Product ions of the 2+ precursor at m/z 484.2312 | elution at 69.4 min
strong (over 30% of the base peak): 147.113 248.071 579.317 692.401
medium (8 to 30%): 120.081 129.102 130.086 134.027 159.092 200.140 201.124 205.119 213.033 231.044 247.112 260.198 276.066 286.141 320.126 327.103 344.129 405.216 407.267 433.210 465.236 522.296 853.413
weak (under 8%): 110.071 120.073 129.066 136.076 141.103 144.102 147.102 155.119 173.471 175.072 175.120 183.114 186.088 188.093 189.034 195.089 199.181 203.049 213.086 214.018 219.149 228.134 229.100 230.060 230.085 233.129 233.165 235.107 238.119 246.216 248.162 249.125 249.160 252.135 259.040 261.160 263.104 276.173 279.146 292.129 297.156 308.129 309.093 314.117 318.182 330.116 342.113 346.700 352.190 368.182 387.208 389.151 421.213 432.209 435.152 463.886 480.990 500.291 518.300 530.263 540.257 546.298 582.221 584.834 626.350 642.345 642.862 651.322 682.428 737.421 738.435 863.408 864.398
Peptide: NC[Carboxymethyl]IGDFLK
Certainty: 99%
Modifications: carboxymethylation on C2 | Molecular formula: C42H66N10O14S | Theoretical neutral mass: 966.4481 Da | Backbone bonds with an ion: 7 of 7 | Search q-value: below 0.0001 | Protein match: Cullin-associated NEDD8-dissociated protein 1 (Cand1, Q6ZQ38) | Residues: 1006-1013 | Order not fixed by the main ion series: none
Peak identities: y1 at 147.113, y2 at 260.198, y3 at 407.267, y4 at 522.296, y5 at 579.317, y6 at 692.401, y6^2 at 346.700, y7 at 853.413, b2 at 276.066, b3 at 389.151, y1-18 at 129.102, y1-17 at 130.086, b2-17 at 259.040, a2 at 248.071, FL-28 internal at 233.165, DF-28 internal at 235.107, FL internal at 261.160, DF internal at 263.104, IGD internal at 286.141, GDF internal at 320.126, IGDF internal at 433.210, imm. F at 120.081

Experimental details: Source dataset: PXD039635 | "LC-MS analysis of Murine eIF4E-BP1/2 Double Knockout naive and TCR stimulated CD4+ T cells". Species: Mus musculus. Sorted naive CD4+ T cells lysed in RIPA, run into a stacking gel band, reduced, alkylated, trypsin digested; nanoLC (C18, 3 h gradient) on Orbitrap Fusion, HCD. Sample conditions: material: CD4+ T cells. Digestion enzyme: trypsin. Run on Orbitrap Fusion.